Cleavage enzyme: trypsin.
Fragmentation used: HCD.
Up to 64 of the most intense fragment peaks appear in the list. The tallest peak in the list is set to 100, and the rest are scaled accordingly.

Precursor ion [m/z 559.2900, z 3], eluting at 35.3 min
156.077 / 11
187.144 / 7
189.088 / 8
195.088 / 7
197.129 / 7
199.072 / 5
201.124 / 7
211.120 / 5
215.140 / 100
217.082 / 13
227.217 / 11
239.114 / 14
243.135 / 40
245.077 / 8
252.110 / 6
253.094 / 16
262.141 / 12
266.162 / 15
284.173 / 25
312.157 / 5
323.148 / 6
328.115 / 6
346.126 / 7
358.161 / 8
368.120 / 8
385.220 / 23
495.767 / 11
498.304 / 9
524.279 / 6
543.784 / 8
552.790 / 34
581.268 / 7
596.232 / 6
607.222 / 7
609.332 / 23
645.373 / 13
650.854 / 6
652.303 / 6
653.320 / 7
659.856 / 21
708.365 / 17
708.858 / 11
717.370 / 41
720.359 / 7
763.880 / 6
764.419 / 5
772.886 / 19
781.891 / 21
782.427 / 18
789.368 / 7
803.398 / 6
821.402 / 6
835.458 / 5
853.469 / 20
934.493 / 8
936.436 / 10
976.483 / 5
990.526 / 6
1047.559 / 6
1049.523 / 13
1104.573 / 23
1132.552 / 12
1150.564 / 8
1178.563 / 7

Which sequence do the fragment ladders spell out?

Precursor: m/z 559.2900; charge: 3+; neutral mass: 1674.848 Da.

With water plus a proton (19.018) as the starting point, the y ladder from the C-terminus reads:
y2 284.173: +265.155 = perhaps H + K (order unknown)
y3 385.220: +101.047 = T
y4 498.304: +113.084 = L/I
y5 645.373: +147.069 = F
y6 782.427: +137.054 = H
y7 853.469: +71.042 = A
y8 990.526: +137.057 = H
y9 1047.559: +57.033 = G
y10 1104.573: +57.014 = G
MH+ minus the last y ion: 571.28 = residues left unassigned

b series read N-terminus first; origin at a proton (1.007):
b2 243.135: +242.128 = perhaps E + L/I, or K + N (order unknown)
b3 358.161: +115.026 = D
b? 1178.563: +820.402 = residues left unassigned

Joining the ladders at b 358.161 and y 1104.573: 214.13 = perhaps L/I + T (order unknown)

Reading, N- to C-terminus: {242.128}D{214.13}GGHAHFLT{265.155} (unresolved stretches are given as masses). L is written for L/I.

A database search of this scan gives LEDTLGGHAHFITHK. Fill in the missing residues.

LE weighs 242.127, for the gap of 242.128.
TL weighs 214.132, for the gap of 214.13.
HK weighs 265.154, for the gap of 265.155.
The whole peptide comes to 1674.848 Da, against 1674.848 measured.

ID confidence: 99%
Ion assignments:
  215.140 a2
  717.370 y13++
  243.135 b2
  552.790 y10++
  284.173 y2
  609.332 y11++
  1104.573 y10
  385.220 y3
  659.856 y12++
  781.891 y14++
  853.469 y7
  772.886 y14-H2O++
  782.427 y6
  708.365 y13-H2O++
  266.162 y2-H2O
  239.114 int TH
  217.082 int DT
  645.373 y5
  708.858 y13-NH3++
  495.767 y8++
  498.304 y4
  358.161 b3
  189.088 int DT-CO
  1150.564 a11
  543.784 y10-H2O++
  245.077 int ED
  195.088 int GH
  346.126 int EDT
  1178.563 b11
  252.110 int GGH
  990.526 y8
  328.115 int EDT-H2O
  323.148 int GGHA
  1047.559 y9
  650.854 y12-H2O++
  524.279 y9++
  764.419 y6-H2O
  835.458 y7-H2O
  211.120 int TH-CO
  199.072 int DT-H2O